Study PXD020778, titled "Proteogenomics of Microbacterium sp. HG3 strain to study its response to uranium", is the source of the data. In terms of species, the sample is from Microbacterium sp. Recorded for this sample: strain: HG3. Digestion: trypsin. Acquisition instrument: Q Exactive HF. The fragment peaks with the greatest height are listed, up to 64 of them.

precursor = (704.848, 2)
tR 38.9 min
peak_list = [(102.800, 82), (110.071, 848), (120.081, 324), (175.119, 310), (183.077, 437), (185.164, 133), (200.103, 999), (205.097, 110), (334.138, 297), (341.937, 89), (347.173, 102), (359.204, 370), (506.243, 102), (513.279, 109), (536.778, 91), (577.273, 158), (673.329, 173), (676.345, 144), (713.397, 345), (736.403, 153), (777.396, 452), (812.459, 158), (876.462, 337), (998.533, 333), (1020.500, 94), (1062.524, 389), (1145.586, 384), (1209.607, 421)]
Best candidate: AQFGEVTVAM(ox)PSR 0.99
Modified residues: oxidation on M10
Bond coverage: 9 of 12
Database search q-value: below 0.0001
Order taken from the database: A1-Q2, G4-E5, P11-S12
Explained peaks: 120.081 [Imm-F], 175.119 [y1], 183.077 [b2-NH3], 200.103 [b2], 205.097 [internal-FG], 334.138 [internal-FGE], 347.173 [b3], 359.204 [y3], 506.243 [y4], 513.279 [y5-CH4SO], 577.273 [y5], 676.345 [y6], 713.397 [y7-CH4SO], 777.396 [y7], 812.459 [y8-CH4SO], 876.462 [y8], 998.533 [y10-CH4SO], 1062.524 [y10], 1209.607 [y11]